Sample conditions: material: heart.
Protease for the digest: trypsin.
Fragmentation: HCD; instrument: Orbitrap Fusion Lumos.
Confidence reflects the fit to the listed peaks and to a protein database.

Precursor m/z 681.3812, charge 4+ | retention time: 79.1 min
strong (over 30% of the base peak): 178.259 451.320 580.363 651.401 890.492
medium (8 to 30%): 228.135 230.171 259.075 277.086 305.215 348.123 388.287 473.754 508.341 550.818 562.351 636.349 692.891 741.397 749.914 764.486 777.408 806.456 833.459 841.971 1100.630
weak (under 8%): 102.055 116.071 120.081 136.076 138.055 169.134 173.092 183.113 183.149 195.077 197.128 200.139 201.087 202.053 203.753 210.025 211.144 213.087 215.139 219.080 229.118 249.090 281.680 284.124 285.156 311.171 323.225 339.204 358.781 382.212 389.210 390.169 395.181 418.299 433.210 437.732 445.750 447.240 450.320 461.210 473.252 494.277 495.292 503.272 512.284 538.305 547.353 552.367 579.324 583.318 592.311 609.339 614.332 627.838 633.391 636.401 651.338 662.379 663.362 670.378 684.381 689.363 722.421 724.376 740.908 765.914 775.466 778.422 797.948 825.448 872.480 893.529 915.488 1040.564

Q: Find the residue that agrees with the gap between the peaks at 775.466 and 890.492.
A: A gap of 115.026 fits aspartate (D), residue mass 115.027.

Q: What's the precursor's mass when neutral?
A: 2721.496 Da, found by subtracting 1.00728 from the m/z and multiplying the difference by 4.

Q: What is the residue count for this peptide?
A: It contains 19 residues.

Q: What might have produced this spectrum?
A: LNK[TMTpro]DDPIGNINLAM[Oxidation]EIAEK[TMTpro]
ID confidence: 99%

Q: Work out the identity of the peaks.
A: 451.32: y1+ +K[TMTpro], 580.36: y2+ +E, 651.40: y3+ +A, 764.49: y4+ +I, 893.53: y5+ +E, 1040.56: y6+ +M[Oxidation], 228.14: b2+ +LN, 775.47: b4+ +K[TMTpro]D, 890.49: b5+ +D, 445.75: b5++, 494.28: b6++ +P, 1100.63: b7+ +I, 550.82: b7++, 579.32: b8++ +G, 636.35: b9++ +N, 692.89: b10++ +I, 749.91: b11++ +N, 806.46: b12++ +L, 841.97: b13++ +A, 915.49: b14++ +M[Oxidation], 562.35: y2-H2O+, 281.68: y2-H2O++, 633.39: y3-H2O+, 872.48: b5-H2O+, 627.84: b9-NH3++, 684.38: b10-NH3++, 740.91: b11-H2O++, 741.40: b11-NH3++, 797.95: b12-NH3++, 833.46: b13-NH3++, 200.14: a2+, 173.09: internal-AE-CO, 183.15: internal-PI-CO, 201.09: internal-AE, 211.14: internal-PI, 213.09: internal-DP, 219.08: internal-AM[Oxidation], 249.09: internal-M[Oxidation]E-CO, 259.08: internal-M[Oxidation]E-H2O, 277.09: internal-M[Oxidation]E, 285.16: internal-IGN, 348.12: internal-AM[Oxidation]E, 382.21: internal-PIGN, 390.17: internal-M[Oxidation]EI, 461.21: internal-LAM[Oxidation]E, 495.29: internal-PIGNI, 547.35: internal-NK[TMTpro], 609.34: internal-PIGNIN, 662.38: internal-NK[TMTpro]D, 663.36: internal-K[TMTpro]DD, 777.41: internal-NK[TMTpro]DD, 102.06: immonium E, 305.22: cleaved tag

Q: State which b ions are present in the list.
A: b2, b4, b5, b6, b7, b8, b9, b10, b11, b12, b13 and b14.

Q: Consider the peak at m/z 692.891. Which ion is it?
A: The ion b10++ gives the peak at m/z 692.891; it corresponds to the first 10 residues (LNKDDPIGNI), charge 2+.

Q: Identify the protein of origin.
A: Alpha-actinin-2 (Actn2, Q9JI91), residues 203 to 221.